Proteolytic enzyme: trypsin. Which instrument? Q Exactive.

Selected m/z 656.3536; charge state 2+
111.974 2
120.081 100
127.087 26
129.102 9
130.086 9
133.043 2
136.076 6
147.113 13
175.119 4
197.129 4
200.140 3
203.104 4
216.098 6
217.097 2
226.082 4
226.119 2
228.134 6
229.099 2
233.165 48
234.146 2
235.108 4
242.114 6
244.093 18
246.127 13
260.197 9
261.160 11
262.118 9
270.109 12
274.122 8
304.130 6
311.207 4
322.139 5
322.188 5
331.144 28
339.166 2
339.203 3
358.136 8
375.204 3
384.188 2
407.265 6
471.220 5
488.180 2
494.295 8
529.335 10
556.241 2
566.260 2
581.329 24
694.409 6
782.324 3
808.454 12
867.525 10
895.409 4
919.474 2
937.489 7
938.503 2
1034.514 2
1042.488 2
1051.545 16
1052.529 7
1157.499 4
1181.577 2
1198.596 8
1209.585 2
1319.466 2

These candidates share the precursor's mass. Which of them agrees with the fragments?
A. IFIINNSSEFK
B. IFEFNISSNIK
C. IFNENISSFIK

C fits best.

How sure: 0.99
Peak identities:
120.081 → imm. F
233.165 → a2
581.329 → y5
244.093 → NE internal
1051.545 → y9
147.113 → y1
808.454 → y7
261.160 → b2
262.118 → FN internal
260.197 → y2
130.086 → y1-NH3
129.102 → y1-H2O
1198.596 → y10
494.295 → y4
358.136 → NEN internal
937.489 → y8
216.098 → NE-CO internal
304.130 → SSF-H2O internal
407.265 → y3
694.409 → y6
228.134 → NI internal
471.220 → NENI internal
322.139 → SSF internal
235.108 → SF internal
226.082 → NE-H2O internal
200.140 → NI-CO internal
375.204 → b3
339.203 → y6-NH3++
919.474 → y8-H2O
217.097 → SF-H2O internal
1181.577 → y10-NH3